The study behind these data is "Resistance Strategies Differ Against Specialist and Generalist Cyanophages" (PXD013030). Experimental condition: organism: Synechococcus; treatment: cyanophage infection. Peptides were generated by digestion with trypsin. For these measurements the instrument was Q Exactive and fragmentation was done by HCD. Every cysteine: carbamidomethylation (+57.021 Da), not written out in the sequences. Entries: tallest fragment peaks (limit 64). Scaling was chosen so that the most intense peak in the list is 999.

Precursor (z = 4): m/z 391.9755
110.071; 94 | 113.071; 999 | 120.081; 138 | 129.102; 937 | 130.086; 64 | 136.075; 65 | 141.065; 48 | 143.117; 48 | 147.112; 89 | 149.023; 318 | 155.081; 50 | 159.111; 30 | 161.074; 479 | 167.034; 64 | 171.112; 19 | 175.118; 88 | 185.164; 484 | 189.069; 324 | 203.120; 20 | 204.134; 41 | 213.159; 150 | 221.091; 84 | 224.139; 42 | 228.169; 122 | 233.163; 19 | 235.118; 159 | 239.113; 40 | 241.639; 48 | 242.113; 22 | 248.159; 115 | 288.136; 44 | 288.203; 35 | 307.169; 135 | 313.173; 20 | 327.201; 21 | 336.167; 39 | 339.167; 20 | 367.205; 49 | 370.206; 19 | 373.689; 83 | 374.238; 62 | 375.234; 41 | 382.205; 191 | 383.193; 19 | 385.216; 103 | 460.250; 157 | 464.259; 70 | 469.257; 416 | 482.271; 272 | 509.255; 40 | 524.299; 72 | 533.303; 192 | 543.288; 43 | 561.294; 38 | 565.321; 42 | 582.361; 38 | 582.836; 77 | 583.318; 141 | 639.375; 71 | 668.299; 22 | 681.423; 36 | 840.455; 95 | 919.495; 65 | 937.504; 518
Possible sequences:
1. GMVLVKPGSITPHTK | 0.99
Mods: none | Precursor mass error: -5.0 ppm | Explained intensity: 66% | Cleavages seen: 11 of 14
Marked peaks:
m/z 110.071: Imm-H
m/z 129.102: y1-H2O
m/z 130.086: y1-NH3
m/z 147.112: y1
m/z 155.081: int(PG)
m/z 161.074: a2
m/z 185.164: int(VL-CO)
m/z 189.069: b2
m/z 213.159: int(VL)
m/z 228.169: int(VK)
m/z 235.118: int(PH)
m/z 239.113: int(HT)
m/z 241.639: y4^2
m/z 242.113: int(PGS)
m/z 248.159: y2
m/z 288.136: b3
m/z 313.173: y9^3
m/z 336.167: int(TPH)
m/z 367.205: y3-H2O
m/z 370.206: int(KPGS)
m/z 385.216: y3
m/z 460.250: y9-H2O^2
m/z 464.259: y4-H2O
m/z 469.257: y9^2
m/z 482.271: y4
m/z 524.299: y10-H2O^2
m/z 533.303: y10^2
m/z 582.836: y11^2
m/z 583.318: y5
m/z 639.375: y12^2
m/z 840.455: y8
m/z 919.495: y9-H2O
m/z 937.504: y9